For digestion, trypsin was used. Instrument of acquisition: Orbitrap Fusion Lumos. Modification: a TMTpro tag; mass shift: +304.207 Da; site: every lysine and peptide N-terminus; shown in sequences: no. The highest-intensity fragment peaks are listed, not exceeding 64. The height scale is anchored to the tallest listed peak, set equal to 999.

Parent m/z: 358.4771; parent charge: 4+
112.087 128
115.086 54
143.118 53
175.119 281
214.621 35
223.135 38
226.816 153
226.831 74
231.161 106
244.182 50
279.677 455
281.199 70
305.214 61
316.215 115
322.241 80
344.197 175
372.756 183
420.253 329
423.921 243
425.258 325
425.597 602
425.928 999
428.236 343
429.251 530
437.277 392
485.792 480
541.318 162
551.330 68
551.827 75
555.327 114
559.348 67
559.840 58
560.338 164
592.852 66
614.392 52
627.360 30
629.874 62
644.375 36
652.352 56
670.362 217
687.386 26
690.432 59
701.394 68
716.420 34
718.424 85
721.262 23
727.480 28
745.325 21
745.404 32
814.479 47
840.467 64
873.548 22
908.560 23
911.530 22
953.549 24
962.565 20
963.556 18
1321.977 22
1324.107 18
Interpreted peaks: y7²⁺ at 429.251, y8²⁺ at 485.792, y4²⁺ at 279.677, b5²⁺ at 437.277, y3-NH3 at 428.236, y1 at 175.119, y5-NH3 at 670.362, b4²⁺ at 372.756, y5²⁺ at 344.197, y4-NH3 at 541.318, R-NH3 immonium at 112.087, b3²⁺ at 316.215, b1²⁺ at 231.161, y7-NH3 at 840.467, cleaved tag at 305.214, b3-NH3 at 614.392, y3²⁺ at 223.135, y3-NH3²⁺ at 214.621, b4-NH3 at 727.480, y5 at 687.386, y8-NH3 at 953.549, b5 at 873.548
Candidate: RLGIEINRR
Certainty: 99%
Modifications: only the fixed ones
Formula: C55[13C]7H112N20[15N]2O16
Precursor mass error: -0.6 ppm
Explained intensity: 48%
Measured neutral mass: 1429.879 Da
Stretches of unproven order: N7-R8